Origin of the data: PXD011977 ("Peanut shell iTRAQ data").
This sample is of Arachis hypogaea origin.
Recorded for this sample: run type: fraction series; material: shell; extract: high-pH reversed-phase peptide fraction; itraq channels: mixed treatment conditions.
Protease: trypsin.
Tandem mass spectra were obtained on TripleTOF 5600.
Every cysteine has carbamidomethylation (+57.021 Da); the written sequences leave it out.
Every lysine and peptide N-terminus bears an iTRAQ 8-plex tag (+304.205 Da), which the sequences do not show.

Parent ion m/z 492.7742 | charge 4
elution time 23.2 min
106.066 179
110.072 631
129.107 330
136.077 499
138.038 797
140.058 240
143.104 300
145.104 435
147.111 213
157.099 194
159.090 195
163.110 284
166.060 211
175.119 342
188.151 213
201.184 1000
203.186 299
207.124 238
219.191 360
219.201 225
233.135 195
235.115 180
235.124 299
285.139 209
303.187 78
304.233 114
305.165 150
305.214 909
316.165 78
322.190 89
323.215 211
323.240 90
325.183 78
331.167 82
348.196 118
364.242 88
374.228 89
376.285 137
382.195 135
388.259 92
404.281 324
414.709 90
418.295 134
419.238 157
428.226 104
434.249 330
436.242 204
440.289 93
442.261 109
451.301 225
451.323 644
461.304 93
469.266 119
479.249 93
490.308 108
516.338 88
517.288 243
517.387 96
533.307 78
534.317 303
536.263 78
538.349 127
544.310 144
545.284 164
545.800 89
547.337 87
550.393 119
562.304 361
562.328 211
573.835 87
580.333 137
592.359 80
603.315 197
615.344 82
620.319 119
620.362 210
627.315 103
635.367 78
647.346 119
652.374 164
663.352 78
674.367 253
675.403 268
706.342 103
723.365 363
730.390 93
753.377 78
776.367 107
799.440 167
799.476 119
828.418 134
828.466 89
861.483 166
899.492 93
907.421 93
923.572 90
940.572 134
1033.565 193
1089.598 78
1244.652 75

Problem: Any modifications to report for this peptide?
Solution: Modified: yes (oxidation on M5).

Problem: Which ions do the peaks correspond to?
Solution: 451.32 is y1 +K, 538.35 is y2 +S, 799.48 is y4 +FN, 1033.57 is y6 +PH, 517.29 is y6 2+, 573.84 is y7 2+ +L, 647.35 is y8 2+ +M(+15.99), 434.25 is b1 +E, 562.30 is b3 +GA, 675.40 is b4 +L, 635.37 is y3-NH3, 615.34 is y8-CH4SO 2+, 544.31 is b3-H2O, 534.32 is a3, 110.07 is Imm-H, 305.21 is tag ion

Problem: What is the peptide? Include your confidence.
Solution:
1) EGALM(+15.99)LPHFNSK	0.99

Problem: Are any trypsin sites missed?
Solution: The peptide contains none.

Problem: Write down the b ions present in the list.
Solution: b1, b3 and b4.